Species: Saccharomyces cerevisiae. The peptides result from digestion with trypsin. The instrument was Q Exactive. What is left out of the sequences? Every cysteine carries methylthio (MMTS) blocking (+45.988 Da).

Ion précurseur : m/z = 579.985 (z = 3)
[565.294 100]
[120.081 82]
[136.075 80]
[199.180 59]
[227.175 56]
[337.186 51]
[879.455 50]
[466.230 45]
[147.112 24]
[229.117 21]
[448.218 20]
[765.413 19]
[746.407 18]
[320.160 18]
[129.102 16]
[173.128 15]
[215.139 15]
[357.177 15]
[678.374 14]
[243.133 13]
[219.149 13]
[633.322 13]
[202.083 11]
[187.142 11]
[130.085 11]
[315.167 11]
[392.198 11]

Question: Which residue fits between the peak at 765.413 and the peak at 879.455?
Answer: A gap of 114.042 fits asparagine (N), residue mass 114.043.

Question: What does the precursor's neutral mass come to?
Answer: 1736.933 Da = 3 × (m/z − 1.00728).

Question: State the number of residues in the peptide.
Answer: 14 residues.

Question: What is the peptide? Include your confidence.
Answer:
1. ILLENYLNSIVEW[Trp->Kynurenin]K, very likely

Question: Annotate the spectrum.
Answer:
- 129.102: y1-H2O
- 130.085: y1-NH3
- 136.075: imm Y
- 147.112: y1
- 199.180: a2
- 202.083: NS internal
- 215.139: LE-CO internal
- 227.175: b2
- 229.117: VE internal
- 243.133: LE internal
- 315.167: LNS internal
- 320.160: y2-NH3
- 337.186: y2
- 357.177: LEN internal
- 448.218: y3-H2O
- 466.230: y3
- 565.294: y4
- 678.374: y5
- 746.407: b6
- 765.413: y6
- 879.455: y7

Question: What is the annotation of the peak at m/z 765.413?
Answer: The m/z 765.413 peak is y6, meaning the last 6 residues (SIVEWK), charge 1+.

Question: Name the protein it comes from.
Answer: Uncharacterized protein YOL098C (YOL098C, Q12496), residues 676 to 689.

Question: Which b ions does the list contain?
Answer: b2 and b6.

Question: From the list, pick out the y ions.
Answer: y1, y2, y3, y4, y5, y6 and y7.